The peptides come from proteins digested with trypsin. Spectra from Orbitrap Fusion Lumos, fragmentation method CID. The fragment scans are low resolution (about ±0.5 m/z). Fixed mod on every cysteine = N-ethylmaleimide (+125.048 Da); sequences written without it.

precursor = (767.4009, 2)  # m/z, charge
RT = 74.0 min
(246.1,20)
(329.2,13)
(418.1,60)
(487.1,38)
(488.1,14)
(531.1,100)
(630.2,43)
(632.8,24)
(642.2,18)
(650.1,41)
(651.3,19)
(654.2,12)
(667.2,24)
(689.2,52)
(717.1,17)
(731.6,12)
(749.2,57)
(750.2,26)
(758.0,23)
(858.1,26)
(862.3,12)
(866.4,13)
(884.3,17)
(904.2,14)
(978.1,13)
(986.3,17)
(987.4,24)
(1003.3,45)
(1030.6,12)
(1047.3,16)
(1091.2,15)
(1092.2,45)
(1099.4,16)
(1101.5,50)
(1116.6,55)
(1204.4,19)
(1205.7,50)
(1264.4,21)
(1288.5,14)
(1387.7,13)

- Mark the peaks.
  y5 at 531.1 | y4 at 418.1 | b10 at 1116.6 | y12^2 at 689.2 | y10 at 1101.5 | b9 at 1003.3 | y6 at 630.2 | y8 at 858.1 | y11^2 at 632.8 | y9 at 987.4 | p-H2O^2 at 758.0 | y11 at 1264.4 | y2 at 246.1 | b9-NH3 at 986.3 | b10-NH3 at 1099.4 | b12 at 1288.5 | b8 at 904.2

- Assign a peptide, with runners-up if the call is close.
  GVLYNEDLVLGDAR, confident, 99%